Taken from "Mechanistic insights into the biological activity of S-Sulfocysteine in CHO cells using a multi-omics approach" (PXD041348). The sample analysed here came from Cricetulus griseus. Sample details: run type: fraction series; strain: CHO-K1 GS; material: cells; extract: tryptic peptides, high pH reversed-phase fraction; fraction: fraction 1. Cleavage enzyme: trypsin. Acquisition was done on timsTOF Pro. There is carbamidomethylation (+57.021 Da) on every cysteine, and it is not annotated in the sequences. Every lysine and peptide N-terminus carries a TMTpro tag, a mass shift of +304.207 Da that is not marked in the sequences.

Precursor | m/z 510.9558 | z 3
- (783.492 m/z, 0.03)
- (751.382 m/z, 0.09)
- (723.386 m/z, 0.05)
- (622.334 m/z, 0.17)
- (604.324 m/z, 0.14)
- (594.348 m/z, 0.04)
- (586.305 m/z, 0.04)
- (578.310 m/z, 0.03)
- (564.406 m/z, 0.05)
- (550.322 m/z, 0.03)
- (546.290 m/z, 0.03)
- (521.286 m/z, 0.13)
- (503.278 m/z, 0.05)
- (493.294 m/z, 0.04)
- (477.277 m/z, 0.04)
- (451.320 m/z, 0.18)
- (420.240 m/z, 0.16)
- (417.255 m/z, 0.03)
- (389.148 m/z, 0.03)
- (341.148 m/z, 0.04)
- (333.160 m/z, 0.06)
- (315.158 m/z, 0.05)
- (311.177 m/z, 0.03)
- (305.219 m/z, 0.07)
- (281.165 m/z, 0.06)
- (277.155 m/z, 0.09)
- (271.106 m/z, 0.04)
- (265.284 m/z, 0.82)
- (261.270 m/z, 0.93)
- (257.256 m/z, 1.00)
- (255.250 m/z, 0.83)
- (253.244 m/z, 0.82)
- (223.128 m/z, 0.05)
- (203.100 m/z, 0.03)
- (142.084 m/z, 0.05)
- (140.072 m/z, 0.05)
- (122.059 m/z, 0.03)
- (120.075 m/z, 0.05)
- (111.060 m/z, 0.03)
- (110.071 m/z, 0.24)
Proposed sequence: DTTETDLK
Estimated probability: 99%
PTMs: only the fixed ones
Formula: C53[13C]14H113N11[15N]4O24
Monoisotopic mass: 1529.8434 Da
Intensity explained: 16%
Bond coverage: 6 of 7
Annotation: 451.320 is y1+, 564.406 is y2+, 420.240 is b1+, 521.286 is b2+, 622.334 is b3+, 751.382 is b4+, 503.278 is b2-H2O+, 604.324 is b3-H2O+, 493.294 is a2+, 594.348 is a3+, 723.386 is a4+